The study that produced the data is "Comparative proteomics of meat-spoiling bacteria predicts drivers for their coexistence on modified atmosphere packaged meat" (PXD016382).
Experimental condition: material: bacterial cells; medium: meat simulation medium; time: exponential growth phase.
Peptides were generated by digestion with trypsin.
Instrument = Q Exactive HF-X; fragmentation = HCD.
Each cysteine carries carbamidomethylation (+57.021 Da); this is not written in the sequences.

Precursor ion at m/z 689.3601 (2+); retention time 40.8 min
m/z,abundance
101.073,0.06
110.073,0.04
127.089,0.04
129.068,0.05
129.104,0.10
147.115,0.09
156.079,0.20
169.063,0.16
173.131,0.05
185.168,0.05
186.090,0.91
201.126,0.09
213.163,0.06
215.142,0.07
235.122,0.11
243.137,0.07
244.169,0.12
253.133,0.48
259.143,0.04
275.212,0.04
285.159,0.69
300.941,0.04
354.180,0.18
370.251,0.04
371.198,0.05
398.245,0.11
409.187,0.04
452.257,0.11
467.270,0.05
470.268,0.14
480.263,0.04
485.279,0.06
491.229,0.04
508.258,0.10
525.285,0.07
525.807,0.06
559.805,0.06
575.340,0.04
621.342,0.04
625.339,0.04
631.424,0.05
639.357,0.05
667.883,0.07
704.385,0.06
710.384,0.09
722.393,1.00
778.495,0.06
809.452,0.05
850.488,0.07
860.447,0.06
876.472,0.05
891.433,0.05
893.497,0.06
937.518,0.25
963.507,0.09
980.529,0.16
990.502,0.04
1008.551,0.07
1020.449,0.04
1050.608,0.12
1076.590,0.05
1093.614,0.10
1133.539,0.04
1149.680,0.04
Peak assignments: 147.12 is y1; 275.21 is y2; 631.42 is y6; 778.50 is y7; 1050.61 is y10; 525.81 is y10²⁺; 129.10 is y1-H2O; 625.34 is y12-NH3²⁺; 101.07 is immonium Q
Possible sequences:
#1 [-17.0265]-QSEGSQFATALKK [90%]
Mods: cyclisation to pyroglutamate on the N-terminus | Calculated monoisotopic mass: 1376.6936 Da | Bond coverage: 5 of 12 | Observed mass: 1376.706 Da | Order taken from the database: Q1-E3, G4-Q6, A8-L11
Probably mixed in: IEQAGAVGYIETK (2+, m/z 689.87): 243.14 is b2; 371.20 is b3; 710.38 is y6; 809.45 is y7; 937.52 is y9; 1008.55 is y10